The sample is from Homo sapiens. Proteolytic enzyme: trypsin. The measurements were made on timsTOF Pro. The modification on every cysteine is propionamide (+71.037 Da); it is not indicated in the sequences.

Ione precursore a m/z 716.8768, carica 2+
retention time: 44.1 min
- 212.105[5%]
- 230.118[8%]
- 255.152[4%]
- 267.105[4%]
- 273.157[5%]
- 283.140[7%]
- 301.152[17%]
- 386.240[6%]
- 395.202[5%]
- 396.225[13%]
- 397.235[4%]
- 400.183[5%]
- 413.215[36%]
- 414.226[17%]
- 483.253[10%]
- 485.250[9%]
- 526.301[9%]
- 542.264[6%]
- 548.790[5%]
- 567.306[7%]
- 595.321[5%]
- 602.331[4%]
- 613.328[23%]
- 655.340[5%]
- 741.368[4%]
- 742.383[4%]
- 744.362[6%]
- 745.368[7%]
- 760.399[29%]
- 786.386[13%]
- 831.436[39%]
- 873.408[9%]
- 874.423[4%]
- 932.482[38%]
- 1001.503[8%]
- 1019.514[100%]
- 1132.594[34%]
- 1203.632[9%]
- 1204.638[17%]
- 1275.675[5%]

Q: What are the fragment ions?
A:
413.22  y3 +HEK
526.30  y4 +L
613.33  y5 +S
760.40  y6 +F
831.44  y7 +A
932.48  y8 +T
1019.51  y9 +S
1132.59  y10 +L
1203.63  y11 +A
602.33  y11++
230.12  b3 +GTA
301.15  b4 +A
395.20  y3-H2O
595.32  y5-H2O
742.38  y6-H2O
1001.50  y9-H2O
212.11  b3-H2O
283.14  b4-H2O
396.23  b5-H2O
483.25  b6-H2O
655.34  b8-H2O
273.16  a4
485.25  internal FSLH

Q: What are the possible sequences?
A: GTAALSTAFSLHEK
P(correct): 99%
Close rivals: n/a

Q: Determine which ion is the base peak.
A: At m/z 1019.514 the ion is y9, which denotes the last 9 residues (STAFSLHEK), charge 1+.

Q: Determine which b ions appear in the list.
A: b3 and b4.